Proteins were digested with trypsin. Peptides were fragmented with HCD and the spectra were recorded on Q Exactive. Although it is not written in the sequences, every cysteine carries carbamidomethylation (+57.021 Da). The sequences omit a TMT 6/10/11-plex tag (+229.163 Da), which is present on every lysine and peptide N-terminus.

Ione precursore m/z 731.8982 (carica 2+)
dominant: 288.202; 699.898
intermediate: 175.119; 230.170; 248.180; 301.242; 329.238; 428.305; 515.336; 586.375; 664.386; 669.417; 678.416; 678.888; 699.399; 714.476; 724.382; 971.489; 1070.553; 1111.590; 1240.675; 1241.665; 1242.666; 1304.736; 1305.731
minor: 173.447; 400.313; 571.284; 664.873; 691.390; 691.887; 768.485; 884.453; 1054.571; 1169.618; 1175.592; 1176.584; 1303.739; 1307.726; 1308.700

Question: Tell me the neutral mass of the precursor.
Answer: 1461.782 Da, which is the difference m/z − 1.00728 multiplied by 2.

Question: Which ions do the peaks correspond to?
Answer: precursor-CH4SO(2+) = 699.898 | y2 = 288.202 | intact tag = 230.170 | b9-CH4SO = 1111.590 | b1 = 329.238 | y10-CH4SO = 1070.553 | a1 = 301.242 | y9-CH4SO = 971.489 | y1 = 175.119 | b2 = 428.305 | b4 = 586.375 | b3 = 515.336 | b5-CH4SO = 669.417 | y8-CH4SO = 884.453 | a2 = 400.313 | b6-CH4SO = 768.485 | b9 = 1175.592

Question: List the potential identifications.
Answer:
#1 VVSAM(ox)VNNDLR [0.99]

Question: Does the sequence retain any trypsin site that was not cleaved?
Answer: Zero missed sites.